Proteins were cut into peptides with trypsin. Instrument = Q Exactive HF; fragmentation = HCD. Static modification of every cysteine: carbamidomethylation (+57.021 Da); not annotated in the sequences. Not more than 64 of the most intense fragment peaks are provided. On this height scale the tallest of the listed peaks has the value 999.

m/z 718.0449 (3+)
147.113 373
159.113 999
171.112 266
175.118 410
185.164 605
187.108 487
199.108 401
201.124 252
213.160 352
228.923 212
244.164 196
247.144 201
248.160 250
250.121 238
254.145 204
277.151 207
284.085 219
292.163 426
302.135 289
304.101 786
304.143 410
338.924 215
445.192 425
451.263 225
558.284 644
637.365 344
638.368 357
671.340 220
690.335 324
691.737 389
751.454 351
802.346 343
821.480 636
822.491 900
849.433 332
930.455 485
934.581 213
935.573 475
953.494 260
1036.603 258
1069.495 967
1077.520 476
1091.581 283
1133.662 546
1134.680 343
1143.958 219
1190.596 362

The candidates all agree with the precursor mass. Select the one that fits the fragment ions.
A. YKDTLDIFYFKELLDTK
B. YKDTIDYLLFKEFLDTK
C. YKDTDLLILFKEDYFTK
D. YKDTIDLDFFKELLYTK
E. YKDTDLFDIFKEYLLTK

YKDTDLLILFKEDYFTK, choice C. A count of matched b and y ions gives 4 for A, 3 for B, 9 for C, 4 for D and 3 for E.

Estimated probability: 0.99
Peak labels:
* 147.113 = y1+
* 248.160 = y2+
* 292.163 = b2+
* 445.192 = DTDL internal
* 558.284 = y4+
* 802.346 = y6+
* 849.433 = b7+
* 930.455 = y7+
* 1077.520 = y8+
* 1190.596 = y9+